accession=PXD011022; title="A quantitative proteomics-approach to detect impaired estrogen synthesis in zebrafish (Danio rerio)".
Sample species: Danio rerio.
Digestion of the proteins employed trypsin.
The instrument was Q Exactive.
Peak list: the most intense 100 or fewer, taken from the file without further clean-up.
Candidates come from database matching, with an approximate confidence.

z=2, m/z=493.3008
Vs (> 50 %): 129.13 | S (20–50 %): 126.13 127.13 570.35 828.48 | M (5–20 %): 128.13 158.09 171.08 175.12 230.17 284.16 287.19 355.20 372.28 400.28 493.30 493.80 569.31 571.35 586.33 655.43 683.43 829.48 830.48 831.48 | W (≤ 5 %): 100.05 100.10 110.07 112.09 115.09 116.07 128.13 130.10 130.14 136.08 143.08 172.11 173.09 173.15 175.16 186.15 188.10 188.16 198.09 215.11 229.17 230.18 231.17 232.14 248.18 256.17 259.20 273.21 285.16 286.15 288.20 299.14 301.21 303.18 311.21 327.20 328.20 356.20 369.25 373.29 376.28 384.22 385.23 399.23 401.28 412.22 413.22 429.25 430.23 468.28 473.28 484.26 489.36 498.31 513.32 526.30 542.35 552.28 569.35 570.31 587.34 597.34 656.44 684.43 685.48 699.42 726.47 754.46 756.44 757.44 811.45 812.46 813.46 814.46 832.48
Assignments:
175.12  y1 +R
232.14  y2 +G
303.18  y3 +A
473.28  y5 +GL
586.33  y6 +P[Oxidation]
699.42  y7 +L
287.19  b1 +[TMT6plex]-G
400.28  b2 +L
513.32  b3 +P[Oxidation]
570.35  b4 +G
683.43  b5 +L
754.46  b6 +A
158.09  y1-NH3
215.11  y2-NH3
286.15  y3-NH3
399.23  y4-NH3
569.31  y6-NH3
259.20  a1
372.28  a2
542.35  a4
655.43  a5
726.47  a6
493.30  prec++
143.08  int P[Oxidation]G-CO
171.08  int P[Oxidation]G
284.16  int LP[Oxidation]G
355.20  int P[Oxidation]GLA
412.22  int P[Oxidation]GLAG
112.09  R-NH3 immonium
230.17  intact tag
126.13  reporter ion
127.13  reporter ion
128.13  reporter ion
128.13  reporter ion
129.13  reporter ion
130.14  reporter ion
231.17  intact tag M+1
285.16  int LP[Oxidation]G M+1
288.20  b1 M+1
356.20  int P[Oxidation]GLA M+1
373.29  a2 M+1
401.28  b2 M+1
493.80  prec++ M+1
570.31  y6-NH3 M+1
571.35  b4 M+1
587.34  y6 M+1
656.44  a5 M+1
684.43  b5 M+1
Candidates, best first:
1. [TMT6plex]-GLP[Oxidation]GLAGR (90%)
PTMs: a TMT 6/10/11-plex tag on the N-terminus and oxidation on P3
Molecular formula: C40[13C]4H77N12[15N]O12
Theoretical neutral mass: 984.5919 Da
Bonds covered: 7 of 7
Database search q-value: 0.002
Measured neutral mass: 984.587 Da
Order taken from the database: none